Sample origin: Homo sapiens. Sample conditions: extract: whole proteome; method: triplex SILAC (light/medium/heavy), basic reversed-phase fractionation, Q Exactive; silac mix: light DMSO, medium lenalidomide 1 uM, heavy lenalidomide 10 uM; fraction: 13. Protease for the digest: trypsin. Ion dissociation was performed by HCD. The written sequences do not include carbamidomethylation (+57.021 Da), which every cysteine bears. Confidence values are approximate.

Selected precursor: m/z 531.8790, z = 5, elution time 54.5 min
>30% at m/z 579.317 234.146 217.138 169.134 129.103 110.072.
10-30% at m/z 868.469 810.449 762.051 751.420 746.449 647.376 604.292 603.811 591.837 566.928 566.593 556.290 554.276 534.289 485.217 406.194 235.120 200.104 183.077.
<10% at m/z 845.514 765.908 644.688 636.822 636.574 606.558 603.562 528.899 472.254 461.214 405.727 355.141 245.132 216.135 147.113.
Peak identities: 147.11 (y1), 234.15 (y2), 406.19 (y4), 534.29 (y5), 647.38 (y6), 746.45 (y7), 845.51 (y8), 556.29 (y15³⁺), 245.13 (b2), 566.59 (b15³⁺), 604.29 (b16³⁺), 129.10 (y1-H2O), 216.14 (y2-H2O), 217.14 (a2), 110.07 (imm H), 566.93 (b15³⁺ M+1)
Candidate sequences:
1. LMKEDGTTLHDGFHDLVVLKGDSK [probable, 90%]
Modifications: none | Calculated mass: 2654.3374 Da | Source protein: Dedicator of cytokinesis protein 2 (DOCK2, Q92608) | Location: 534-557 | Organism: Homo sapiens | Neutral mass: 2654.359 Da | Residues the ladder does not order: L1-M2, K3-L9, H10-D15, G21-D22